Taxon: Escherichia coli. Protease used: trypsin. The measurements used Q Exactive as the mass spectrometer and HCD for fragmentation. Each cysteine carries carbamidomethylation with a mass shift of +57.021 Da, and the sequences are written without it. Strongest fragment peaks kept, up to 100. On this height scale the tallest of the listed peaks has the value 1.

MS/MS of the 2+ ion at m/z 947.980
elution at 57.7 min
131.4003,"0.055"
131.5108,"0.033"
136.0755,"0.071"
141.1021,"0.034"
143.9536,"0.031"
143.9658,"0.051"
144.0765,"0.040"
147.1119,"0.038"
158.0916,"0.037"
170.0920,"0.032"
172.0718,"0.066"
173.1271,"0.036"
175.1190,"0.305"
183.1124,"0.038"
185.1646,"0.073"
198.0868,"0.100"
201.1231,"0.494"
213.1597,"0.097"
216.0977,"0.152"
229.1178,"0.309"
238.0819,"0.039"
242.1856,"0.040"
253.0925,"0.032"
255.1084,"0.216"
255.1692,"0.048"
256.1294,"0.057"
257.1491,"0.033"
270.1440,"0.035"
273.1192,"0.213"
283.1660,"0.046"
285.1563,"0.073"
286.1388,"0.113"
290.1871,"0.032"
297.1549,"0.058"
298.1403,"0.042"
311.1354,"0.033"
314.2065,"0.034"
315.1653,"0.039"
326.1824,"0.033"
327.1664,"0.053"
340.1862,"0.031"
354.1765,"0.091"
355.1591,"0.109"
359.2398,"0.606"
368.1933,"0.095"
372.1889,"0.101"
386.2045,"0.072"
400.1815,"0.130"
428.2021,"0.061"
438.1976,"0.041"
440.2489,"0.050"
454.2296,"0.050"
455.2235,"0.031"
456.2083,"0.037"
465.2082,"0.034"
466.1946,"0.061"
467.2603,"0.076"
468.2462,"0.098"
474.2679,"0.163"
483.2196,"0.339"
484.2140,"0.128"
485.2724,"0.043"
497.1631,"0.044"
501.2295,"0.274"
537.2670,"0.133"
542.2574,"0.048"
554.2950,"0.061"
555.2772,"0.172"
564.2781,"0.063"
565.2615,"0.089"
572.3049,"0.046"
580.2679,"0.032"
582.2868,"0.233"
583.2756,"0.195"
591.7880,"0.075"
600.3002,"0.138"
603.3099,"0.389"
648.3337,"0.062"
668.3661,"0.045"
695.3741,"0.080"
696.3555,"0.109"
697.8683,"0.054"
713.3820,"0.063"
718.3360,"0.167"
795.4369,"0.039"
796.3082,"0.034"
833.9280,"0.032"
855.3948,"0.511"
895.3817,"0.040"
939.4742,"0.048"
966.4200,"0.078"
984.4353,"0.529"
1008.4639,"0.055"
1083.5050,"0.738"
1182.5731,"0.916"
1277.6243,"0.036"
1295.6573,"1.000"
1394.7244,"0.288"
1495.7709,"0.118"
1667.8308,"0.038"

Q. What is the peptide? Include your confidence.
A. DLGNTVIVVEHDEDAIR
Conf.: very high
Other candidates: none

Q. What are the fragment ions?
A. int(GN-CO) at 144.08, y(1)-NH3 at 158.09, int(GN) at 172.07, y(1) at 175.12, int(VI-CO) at 185.16, int(NT-H2O) at 198.09, a(2) at 201.12, int(VI) at 213.16, int(NT) at 216.10, b(2) at 229.12, int(HD) at 253.09, int(GNT-H2O) at 255.11, int(GNT) at 273.12, int(LGN) at 285.16, b(3) at 286.14, int(NTV-H2O) at 297.15, int(TVI) at 314.21, int(NTV) at 315.17, y(3) at 359.24, a(4) at 372.19, int(LGNT) at 386.20, b(4) at 400.18, y(4) at 474.27, b(5)-H2O at 483.22, y(8)-NH3²⁺ at 484.21, int(HDED) at 497.16, b(5) at 501.23, y(9)²⁺ at 542.26, a(6) at 572.30, b(6)-H2O at 582.29, b(6)-NH3 at 583.28, y(10)²⁺ at 591.79, b(6) at 600.30, y(5) at 603.31, y(11)²⁺ at 648.33, b(7)-H2O at 695.37, b(7)-NH3 at 696.36, y(12)²⁺ at 697.87, b(7) at 713.38, y(6) at 718.34, y(15)²⁺ at 833.93, y(7) at 855.39, parent-NH3²⁺ at 939.47, y(8)-H2O at 966.42, y(8) at 984.44, y(9) at 1083.51, y(10) at 1182.57, y(11) at 1295.66, y(12) at 1394.72, y(13) at 1495.77

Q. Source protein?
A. UvrABC system protein A (uvrA, Q8X5U9), residues 536 to 552.

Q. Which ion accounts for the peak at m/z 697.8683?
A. Ion: y(12)²⁺. m/z: 697.8683. Corresponds to the last 12 residues (VIVVEHDEDAIR), charge 2+.

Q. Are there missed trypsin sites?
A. Zero.

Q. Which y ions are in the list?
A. y1, y3, y4, y5, y6, y7, y8, y9, y10, y11, y12, y13 and y15.